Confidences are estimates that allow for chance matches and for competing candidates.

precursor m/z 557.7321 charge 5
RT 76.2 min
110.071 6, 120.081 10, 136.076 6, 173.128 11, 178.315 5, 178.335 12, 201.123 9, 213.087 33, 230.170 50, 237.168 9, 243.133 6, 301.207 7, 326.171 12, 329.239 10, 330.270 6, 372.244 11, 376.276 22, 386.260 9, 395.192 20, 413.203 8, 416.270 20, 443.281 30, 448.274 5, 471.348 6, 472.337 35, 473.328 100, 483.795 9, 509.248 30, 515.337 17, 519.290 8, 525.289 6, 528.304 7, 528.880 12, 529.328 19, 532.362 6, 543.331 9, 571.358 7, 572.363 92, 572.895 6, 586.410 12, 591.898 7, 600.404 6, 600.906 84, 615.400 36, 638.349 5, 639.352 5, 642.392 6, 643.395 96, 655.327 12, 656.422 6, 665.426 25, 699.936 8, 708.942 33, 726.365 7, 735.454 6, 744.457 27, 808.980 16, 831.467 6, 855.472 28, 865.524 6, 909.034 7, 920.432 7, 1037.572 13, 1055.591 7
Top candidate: [TMT6plex]-VSVGAPDLSLEASEGSIK[TMT6plex]LPK[TMT6plex]
Match confidence: 99%
Close rivals: none close
Mods: a TMT 6/10/11-plex tag on the N-terminus, a TMT 6/10/11-plex tag on K18 and a TMT 6/10/11-plex tag on K21; Elemental formula: C116[13C]12H217N26[15N]3O38; Calculated mass: 2783.6253 Da; Precursor mass error: -0.4 ppm; Explained intensity: 76%; Backbone bonds with an ion: 18 of 20; Protein's organism: Homo sapiens; Measured neutral mass: 2783.624 Da; Stretches of unproven order: P6-D7, G15-S16
Fragment annotation: y1 (376.276); y2 (473.328); y2(2+) (237.168); y3 (586.410); y4(2+) (472.337); y5(2+) (528.880); y7(2+) (600.906); y8(2+) (665.426); y9(2+) (708.942); y10(2+) (744.457); y11(2+) (808.980); y12(2+) (865.524); y13(2+) (909.034); b1 (329.239); b2 (416.270); b3 (515.337); b4 (572.363); b5 (643.395); b7 (855.472); b9 (1055.591); y7-H2O(2+) (591.898); y8-H2O(2+) (656.422); y9-H2O(2+) (699.936); y10-H2O(2+) (735.454); b9-H2O (1037.572); a5 (615.400); internal LS-CO (173.128); internal LS (201.123); internal PD (213.087); internal LE (243.133); internal PDL (326.171); internal PDLS (413.203); internal IK[TMT6plex] (471.348); internal PDLSLE (655.327); intact tag (230.170)

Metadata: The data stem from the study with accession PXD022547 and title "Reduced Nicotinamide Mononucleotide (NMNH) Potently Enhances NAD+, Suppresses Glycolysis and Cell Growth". Derived from Homo sapiens. Sample details: material: cultured cells. Digested with trypsin. Instrument: Orbitrap Fusion Lumos, HCD.